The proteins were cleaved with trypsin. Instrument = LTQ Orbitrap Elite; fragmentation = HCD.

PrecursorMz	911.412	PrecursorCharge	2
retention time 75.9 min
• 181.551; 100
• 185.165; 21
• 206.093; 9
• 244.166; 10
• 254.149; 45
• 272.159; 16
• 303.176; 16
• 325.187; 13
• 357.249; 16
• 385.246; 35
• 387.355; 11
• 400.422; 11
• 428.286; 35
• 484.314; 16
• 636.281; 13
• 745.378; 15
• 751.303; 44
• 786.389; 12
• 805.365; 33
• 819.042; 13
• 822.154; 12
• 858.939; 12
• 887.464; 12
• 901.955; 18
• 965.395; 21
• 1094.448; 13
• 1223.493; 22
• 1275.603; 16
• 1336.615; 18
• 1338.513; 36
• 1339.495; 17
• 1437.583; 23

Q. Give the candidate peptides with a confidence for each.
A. ASLLVDEEDVDAM(ox)DQR (0.99)

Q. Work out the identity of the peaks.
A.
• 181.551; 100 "?"
• 185.165; 21 "?"
• 206.093; 9 "?"
• 244.166; 10 "a3"
• 254.149; 45 "b3-H2O"
• 272.159; 16 "b3"
• 303.176; 16 "y2"
• 325.187; 13 "?"
• 357.249; 16 "a4"
• 385.246; 35 "b4"
• 387.355; 11 "?"
• 400.422; 11 "?"
• 428.286; 35 "?"
• 484.314; 16 "b5"
• 636.281; 13 "y5"
• 745.378; 15 "?"
• 751.303; 44 "y6"
• 786.389; 12 "?"
• 805.365; 33 "?"
• 819.042; 13 "?"
• 822.154; 12 "?"
• 858.939; 12 "?"
• 887.464; 12 "?"
• 901.955; 18 "?"
• 965.395; 21 "y8"
• 1094.448; 13 "y9"
• 1223.493; 22 "y10"
• 1275.603; 16 "?"
• 1336.615; 18 "?"
• 1338.513; 36 "y11"
• 1339.495; 17 "?"
• 1437.583; 23 "y12"

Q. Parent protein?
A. Nuclear pore complex protein Nup98-Nup96 (Nup98, Q6PFD9), residues 996 to 1011.

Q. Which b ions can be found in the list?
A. b3, b4 and b5.

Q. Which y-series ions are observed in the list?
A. y2, y5, y6, y8, y9, y10, y11 and y12.